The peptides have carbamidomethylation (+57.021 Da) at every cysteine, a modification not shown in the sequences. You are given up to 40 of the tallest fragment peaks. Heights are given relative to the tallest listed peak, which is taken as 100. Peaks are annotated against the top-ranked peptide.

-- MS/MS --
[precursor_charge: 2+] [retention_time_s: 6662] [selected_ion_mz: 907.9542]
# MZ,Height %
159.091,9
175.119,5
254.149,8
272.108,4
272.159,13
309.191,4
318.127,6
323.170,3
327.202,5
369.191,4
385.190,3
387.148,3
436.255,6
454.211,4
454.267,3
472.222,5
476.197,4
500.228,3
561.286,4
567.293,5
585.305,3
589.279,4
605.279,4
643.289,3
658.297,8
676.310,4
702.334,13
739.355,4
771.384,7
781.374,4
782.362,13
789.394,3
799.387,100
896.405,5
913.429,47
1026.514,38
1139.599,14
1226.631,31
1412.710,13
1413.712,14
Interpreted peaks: 159.091 -> immonium W | 175.119 -> y1 | 254.149 -> b3-H2O | 272.159 -> b3 | 318.127 -> internal-MW | 385.190 -> b4-H2O | 476.197 -> internal-GTMW | 561.286 -> a5 | 589.279 -> b5 | 605.279 -> y5 | 658.297 -> b6-H2O | 676.310 -> b6 | 702.334 -> y6 | 771.384 -> b7-H2O | 782.362 -> y7-NH3 | 789.394 -> b7 | 799.387 -> y7 | 896.405 -> y8-NH3 | 913.429 -> y8 | 1026.514 -> y9 | 1139.599 -> y10 | 1226.631 -> y11 | 1412.710 -> y12 | 1413.712 -> y12 isotope
Top candidate: IGTMWSIINPPGCVNR
Assignment confidence: 99%
Alternatives: none
Modified residues: only the fixed ones
Chemical formula: C79H127N23O22S2
Precursor error: -1.6 ppm
Bonds covered: 10 of 15
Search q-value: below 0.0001
Taxon: Ruegeria pomeroyi
Residues whose order the peaks leave open: I1-T3, G12-N15

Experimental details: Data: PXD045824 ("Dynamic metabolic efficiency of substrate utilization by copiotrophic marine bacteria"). Species listed for the study: Alteromonas macleodii and Ruegeria pomeroyi DSS-3. Sample conditions: strain: DSS-3; material: cells; medium: glucose + acetate. For digestion, trypsin was used. MS instrument: Orbitrap Fusion.